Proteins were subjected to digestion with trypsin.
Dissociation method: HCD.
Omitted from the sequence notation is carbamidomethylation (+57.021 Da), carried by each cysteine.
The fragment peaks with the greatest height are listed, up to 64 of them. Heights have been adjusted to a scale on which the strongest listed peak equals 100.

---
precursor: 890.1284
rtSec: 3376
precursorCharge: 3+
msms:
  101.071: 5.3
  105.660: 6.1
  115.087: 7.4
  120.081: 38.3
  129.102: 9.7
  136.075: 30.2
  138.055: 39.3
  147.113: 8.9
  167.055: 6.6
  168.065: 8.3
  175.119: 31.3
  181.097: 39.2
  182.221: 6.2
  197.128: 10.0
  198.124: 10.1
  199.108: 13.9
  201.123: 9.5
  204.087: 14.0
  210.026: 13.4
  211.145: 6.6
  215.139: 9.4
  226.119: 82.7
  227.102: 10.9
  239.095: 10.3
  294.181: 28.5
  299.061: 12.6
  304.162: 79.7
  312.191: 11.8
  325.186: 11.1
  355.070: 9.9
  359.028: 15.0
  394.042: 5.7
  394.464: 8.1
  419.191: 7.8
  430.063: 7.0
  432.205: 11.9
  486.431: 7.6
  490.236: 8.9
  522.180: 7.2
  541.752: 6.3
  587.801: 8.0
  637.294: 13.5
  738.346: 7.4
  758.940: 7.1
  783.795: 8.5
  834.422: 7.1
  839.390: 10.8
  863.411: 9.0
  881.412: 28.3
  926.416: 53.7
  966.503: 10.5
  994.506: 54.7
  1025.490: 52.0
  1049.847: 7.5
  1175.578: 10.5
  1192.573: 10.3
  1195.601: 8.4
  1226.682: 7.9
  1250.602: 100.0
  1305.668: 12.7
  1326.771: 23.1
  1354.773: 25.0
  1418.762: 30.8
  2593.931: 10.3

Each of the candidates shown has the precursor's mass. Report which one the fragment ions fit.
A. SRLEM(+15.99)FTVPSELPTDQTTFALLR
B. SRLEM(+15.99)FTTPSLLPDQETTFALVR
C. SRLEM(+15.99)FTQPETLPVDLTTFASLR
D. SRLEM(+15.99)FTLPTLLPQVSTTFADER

D = SRLEM(+15.99)FTLPTLLPQVSTTFADER. Matching b and y ions: 3 for A, 2 for B, 2 for C and 13 for D.

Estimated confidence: 0.99
Annotation: 175.12: y1, 304.16: y2, 419.19: y3, 637.29: y5, 738.35: y6, 839.39: y7, 926.42: y8, 1025.49: y9, 1250.60: y11, 881.41: b7, 994.51: b8, 1305.67: b11, 1418.76: b12, 863.41: b7-18, 432.21: b7-18(2+), 1175.58: b10-17, 587.80: b10-18(2+), 1354.77: b12-64, 966.50: a8, 181.10: int PT-18, 197.13: int TL-18, 198.12: int PQ-28, 199.11: int PT, 211.15: int LP, 215.14: int TL, 226.12: int PQ, 294.18: int TLP-18, 312.19: int TLP, 325.19: int PQV, 101.07: immonium Q, 120.08: immonium F